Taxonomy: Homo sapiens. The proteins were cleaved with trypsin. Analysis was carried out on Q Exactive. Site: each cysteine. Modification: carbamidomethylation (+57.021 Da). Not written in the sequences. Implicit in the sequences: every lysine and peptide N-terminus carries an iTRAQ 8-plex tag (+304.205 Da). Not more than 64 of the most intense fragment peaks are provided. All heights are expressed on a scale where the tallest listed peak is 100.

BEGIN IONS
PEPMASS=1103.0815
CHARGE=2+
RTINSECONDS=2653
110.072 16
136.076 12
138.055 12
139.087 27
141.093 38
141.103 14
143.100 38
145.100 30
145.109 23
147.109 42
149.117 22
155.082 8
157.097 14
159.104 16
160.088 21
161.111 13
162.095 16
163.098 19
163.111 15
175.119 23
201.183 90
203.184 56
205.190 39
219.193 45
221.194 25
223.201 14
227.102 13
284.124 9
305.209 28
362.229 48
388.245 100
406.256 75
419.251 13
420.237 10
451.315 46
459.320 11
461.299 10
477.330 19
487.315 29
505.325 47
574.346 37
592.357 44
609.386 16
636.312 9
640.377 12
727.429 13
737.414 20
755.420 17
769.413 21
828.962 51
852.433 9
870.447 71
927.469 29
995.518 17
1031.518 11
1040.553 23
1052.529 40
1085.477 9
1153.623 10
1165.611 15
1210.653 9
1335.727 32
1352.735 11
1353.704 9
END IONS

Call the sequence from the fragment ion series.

Precursor m/z 1103.0815 at 2+ works out to 2204.148 Da neutral mass.

y series read C-terminus first; origin at water plus a proton (19.018):
y1 451.315: +432.297 = K(+304.21)
y3 609.386: +158.071 = a gap that may be A + S, or G + T (this step gives no order)
y4 769.413: +160.027 = C(+57.02)
y6 995.518: +226.105 = a gap that may be E + P (this step gives no order)
y7 1052.529: +57.011 = G
y8 1165.611: +113.082 = L/I
y10 1335.727: +170.116 = a gap that may be A + V, or G + L/I (this step gives no order)
From the last y ion to the intact peptide (MH+): 869.43 = an open gap

b ions in order from the N-terminus, measured from a proton (1.007):
b1 406.256: +405.249 = T with the terminal +304.21
b2 505.325: +99.069 = V
b3 592.357: +87.032 = S
b4 755.420: +163.063 = Y
b5 870.447: +115.027 = possibly D
b6 927.469: +57.022 = G
b7 1040.553: +113.084 = L/I
b8 1153.623: +113.070 = L/I
b9 1210.653: +57.030 = G

Reading, N- to C-terminus: TVSY<115.027>GLLG<226.105>C<158.071>K (unresolved stretches are given as masses). L is written for L/I.

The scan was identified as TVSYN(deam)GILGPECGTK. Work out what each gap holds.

115.027 Da is N(deam), whose residues add up to 115.027.
226.105 Da is PE, whose residues add up to 226.095.
158.071 Da is GT, whose residues add up to 158.069.
Its calculated mass is 2204.161 Da, and the precursor gives 2204.148.

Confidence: 99%
Peaks accounted for:
mz,ion
136.08,immonium Y
284.12,internal-GPE
305.21,whole tag
406.26,b1
451.32,y1
477.33,a2
487.32,b2-H2O
505.33,b2
574.35,b3-H2O
592.36,b3
609.39,y3
727.43,a4
737.41,b4-H2O
755.42,b4
769.41,y4
852.43,b5-H2O
870.45,b5
927.47,b6
995.52,y6
1040.55,b7
1052.53,y7
1153.62,b8
1165.61,y8
1210.65,b9
1335.73,y10